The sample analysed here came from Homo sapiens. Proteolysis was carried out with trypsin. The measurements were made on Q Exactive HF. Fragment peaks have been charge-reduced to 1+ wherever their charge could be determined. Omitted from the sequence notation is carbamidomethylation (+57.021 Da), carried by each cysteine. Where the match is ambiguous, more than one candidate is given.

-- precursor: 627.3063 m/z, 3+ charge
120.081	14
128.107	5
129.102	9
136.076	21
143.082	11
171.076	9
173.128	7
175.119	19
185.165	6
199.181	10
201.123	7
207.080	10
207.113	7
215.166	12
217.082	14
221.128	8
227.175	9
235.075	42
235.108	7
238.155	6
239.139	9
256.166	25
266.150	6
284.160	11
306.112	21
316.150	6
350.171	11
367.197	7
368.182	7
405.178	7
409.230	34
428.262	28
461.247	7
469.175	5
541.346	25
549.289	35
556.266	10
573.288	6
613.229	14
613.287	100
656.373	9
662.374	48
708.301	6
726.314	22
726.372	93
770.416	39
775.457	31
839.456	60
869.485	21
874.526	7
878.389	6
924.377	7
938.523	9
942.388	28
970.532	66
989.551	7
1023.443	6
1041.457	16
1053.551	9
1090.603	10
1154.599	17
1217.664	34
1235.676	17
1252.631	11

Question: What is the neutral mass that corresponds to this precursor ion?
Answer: 1878.897 Da, i.e. (m/z − 1.00728) × 3.

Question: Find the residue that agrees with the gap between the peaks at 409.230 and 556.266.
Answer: Measured gap 147.036 versus residue mass 147.035: a match to methionine (M) with oxidation.

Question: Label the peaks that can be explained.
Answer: 175.119 [y1 +R]; 409.230 [y3 +PH]; 556.266 [y4 +M(+15.99)]; 613.287 [y5 +G]; 726.372 [y6 +I]; 839.456 [y7 +I]; 938.523 [y8 +V]; 1053.551 [y9 +D]; 1154.599 [y10 +T]; 235.075 [b2 +M(+15.99)S]; 306.112 [b3 +A]; 469.175 [b4 +Y]; 613.229 [b6 +SG]; 726.314 [b7 +I]; 942.388 [b9 +TD]; 1041.457 [b10 +V]; 549.289 [y5-CH4SO]; 662.374 [y6-CH4SO]; 775.457 [y7-CH4SO]; 874.526 [y8-CH4SO]; 989.551 [y9-CH4SO]; 1090.603 [y10-CH4SO]; 171.076 [b2-CH4SO]; 405.178 [b4-CH4SO]; 708.301 [b7-H2O]; 878.389 [b9-CH4SO]; 924.377 [b9-H2O]; 1023.443 [b10-H2O]; 207.080 [a2]; 199.181 [int(II-CO)]; 207.113 [int(AY-CO)]; 217.082 [int(TD)]; 227.175 [int(II)]; 235.108 [int(AY)]; 316.150 [int(TDV)]; 136.076 [imm Y]

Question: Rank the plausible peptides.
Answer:
1. M(+15.99)SAYSGITDVIIGM(+15.99)PHR: 99%

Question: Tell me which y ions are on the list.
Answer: y1, y3, y4, y5, y6, y7, y8, y9 and y10.

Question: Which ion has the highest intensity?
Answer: For m/z 613.287, the assignment is y5: the last 5 residues (GMPHR), charge 1+.